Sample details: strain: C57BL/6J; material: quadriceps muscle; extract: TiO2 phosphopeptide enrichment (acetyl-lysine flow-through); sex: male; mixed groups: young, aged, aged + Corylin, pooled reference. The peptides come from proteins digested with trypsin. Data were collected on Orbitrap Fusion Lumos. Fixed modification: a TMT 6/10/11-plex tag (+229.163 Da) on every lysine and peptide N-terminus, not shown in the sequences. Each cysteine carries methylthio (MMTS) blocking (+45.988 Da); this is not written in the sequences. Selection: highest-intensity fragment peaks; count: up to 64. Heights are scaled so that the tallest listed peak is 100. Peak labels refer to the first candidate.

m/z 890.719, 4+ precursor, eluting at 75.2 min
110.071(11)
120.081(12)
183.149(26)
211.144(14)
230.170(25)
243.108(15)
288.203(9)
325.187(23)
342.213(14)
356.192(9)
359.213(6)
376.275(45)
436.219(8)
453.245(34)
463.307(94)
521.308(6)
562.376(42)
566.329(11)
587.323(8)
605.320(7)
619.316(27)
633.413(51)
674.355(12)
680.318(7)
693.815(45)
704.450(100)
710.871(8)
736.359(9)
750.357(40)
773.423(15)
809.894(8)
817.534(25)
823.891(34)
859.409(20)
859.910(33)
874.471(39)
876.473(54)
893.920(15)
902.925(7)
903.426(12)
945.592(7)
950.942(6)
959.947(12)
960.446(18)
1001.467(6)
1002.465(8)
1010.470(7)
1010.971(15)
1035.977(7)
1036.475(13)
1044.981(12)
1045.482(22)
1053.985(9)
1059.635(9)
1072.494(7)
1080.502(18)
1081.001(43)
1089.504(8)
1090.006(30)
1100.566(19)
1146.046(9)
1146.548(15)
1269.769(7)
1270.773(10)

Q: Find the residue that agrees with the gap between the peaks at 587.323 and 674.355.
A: Gap: 87.032 | Match: serine (S) | Residue mass: 87.032

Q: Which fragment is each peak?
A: y1 +K 376.275, y2 +S 463.307, y3 +V 562.376, y4 +A 633.413, y5 +A 704.450, y6 +I 817.534, y7 +Q 945.592, y8 +N 1059.635, y10 +PI 1269.769, b1 +E 359.213, b3 +VE 587.323, b4 +S 674.355, b5 +V 773.423, b6 +T 874.471, b8 +PE 1100.566, b9(2+) +H 619.316, b10(2+) +C 693.815, b11(2+) +I 750.357, b12(2+) +F 823.891, b13(2+) +A 859.409, b14(2+) +S 902.925, b15(2+) +N 959.947, b16(2+) +T 1010.470, b17(2+) +S 1053.985, b18(2+) +A 1089.504, b19(2+) +L 1146.046, b14-H2O(2+) 893.920, b15-H2O(2+) 950.942, b16-H2O(2+) 1001.467, b17-H2O(2+) 1044.981, b17-NH3(2+) 1045.482, b18-H2O(2+) 1080.502, b18-NH3(2+) 1081.001, LP-CO internal 183.149, LP internal 211.144, NQ internal 243.108, PIN internal 325.187, INQ internal 356.192, PINQ internal 453.245, PINQI internal 566.329, Imm-H 110.071, Imm-F 120.081, cleaved tag 230.170, b13(2+)+i 859.910, b14(2+)+i 903.426, b15(2+)+i 960.446, b16(2+)+i 1010.971, b19(2+)+i 1146.548, y10+i 1270.773

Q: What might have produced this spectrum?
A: EVESVTPEHCIFASNTSALPINQIAAVSK (secure)